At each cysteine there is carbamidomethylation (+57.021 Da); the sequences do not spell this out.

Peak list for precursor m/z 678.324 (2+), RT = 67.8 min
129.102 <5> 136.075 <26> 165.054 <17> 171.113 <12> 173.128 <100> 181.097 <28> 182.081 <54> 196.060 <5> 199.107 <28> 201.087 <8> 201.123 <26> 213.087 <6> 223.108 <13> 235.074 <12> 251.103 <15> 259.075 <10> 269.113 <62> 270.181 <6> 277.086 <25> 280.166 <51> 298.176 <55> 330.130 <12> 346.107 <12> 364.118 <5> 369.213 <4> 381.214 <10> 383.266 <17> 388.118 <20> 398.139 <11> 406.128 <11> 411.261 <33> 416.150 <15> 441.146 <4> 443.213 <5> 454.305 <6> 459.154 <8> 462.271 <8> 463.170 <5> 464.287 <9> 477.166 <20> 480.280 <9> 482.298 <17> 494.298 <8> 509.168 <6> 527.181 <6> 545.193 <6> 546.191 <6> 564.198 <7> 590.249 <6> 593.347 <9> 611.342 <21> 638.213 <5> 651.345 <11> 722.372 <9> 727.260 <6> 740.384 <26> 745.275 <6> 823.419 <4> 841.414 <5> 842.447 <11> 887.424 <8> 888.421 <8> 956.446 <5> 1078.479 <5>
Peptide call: TVPTVIAEEM[Oxidation]SY 99%
Modified residues: oxidation on M10
Elemental formula: C59H94N12O22S
Monoisotopic mass: 1354.6326 Da
Order not fixed by the main ion series: T1-V2, T4-I6, A7-E8
Annotated peaks: immonium Y 136.075; internal PT-CO 171.113; a2 173.128; internal PT-H2O 181.097; y1 182.081; internal PT 199.107; internal AE 201.087; b2 201.123; internal M[Oxidation]S 235.074; y2-H2O 251.103; internal EM[Oxidation]-H2O 259.075; y2 269.113; a3 270.181; internal EM[Oxidation] 277.086; b3-H2O 280.166; b3 298.176; internal AEE 330.130; internal EM[Oxidation]S-H2O 346.107; internal EM[Oxidation]S 364.118; b4-H2O 381.214; internal EEM[Oxidation]-H2O 388.118; y3-H2O 398.139; internal EEM[Oxidation] 406.128; internal PTVI 411.261; y3 416.150; internal IAEE 443.213; internal AEEM[Oxidation] 477.166; b5-H2O 480.280; internal PTVIA 482.298; y4-H2O 527.181; y4 545.193; internal PTVIAE 611.342; y6-H2O 727.260; y6 745.275

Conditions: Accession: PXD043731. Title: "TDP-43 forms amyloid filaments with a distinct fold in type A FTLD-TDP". Sample source (organism): Homo sapiens. Proteins were digested with chymotrypsin. Recorded with HCD fragmentation (instrument: Orbitrap Eclipse).